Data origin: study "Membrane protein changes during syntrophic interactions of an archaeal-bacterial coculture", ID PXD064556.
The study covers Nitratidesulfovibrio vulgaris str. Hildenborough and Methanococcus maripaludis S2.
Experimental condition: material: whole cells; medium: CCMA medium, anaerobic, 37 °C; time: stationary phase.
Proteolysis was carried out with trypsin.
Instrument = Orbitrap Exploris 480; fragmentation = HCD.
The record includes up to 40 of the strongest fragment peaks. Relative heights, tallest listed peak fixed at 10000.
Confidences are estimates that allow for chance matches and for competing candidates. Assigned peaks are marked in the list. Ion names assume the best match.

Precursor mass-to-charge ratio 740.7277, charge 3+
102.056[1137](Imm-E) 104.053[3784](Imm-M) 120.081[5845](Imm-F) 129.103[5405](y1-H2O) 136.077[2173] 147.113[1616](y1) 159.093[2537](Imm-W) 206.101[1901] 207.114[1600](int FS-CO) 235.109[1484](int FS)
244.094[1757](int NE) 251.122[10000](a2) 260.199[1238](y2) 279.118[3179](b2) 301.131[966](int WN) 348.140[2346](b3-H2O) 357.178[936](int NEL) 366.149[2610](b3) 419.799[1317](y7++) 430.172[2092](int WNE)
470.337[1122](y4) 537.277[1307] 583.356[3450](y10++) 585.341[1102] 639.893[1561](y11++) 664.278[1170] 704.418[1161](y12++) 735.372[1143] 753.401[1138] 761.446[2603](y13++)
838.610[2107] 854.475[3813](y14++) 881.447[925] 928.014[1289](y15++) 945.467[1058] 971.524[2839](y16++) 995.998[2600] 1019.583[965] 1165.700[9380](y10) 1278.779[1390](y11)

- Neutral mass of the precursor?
  In daltons, 2219.161, from (m/z − 1.00728) × 3.

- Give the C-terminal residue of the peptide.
  Lysine (K)

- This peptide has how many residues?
  Residues: 18.

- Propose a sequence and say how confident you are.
  MFSFWNELPDDLRVPLLK (confidence 0.99)

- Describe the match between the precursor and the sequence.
  Expected m/z 740.7222; deviation +7.4 ppm.

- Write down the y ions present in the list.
  y1, y2, y4, y7, y10, y11, y12, y13, y14, y15 and y16.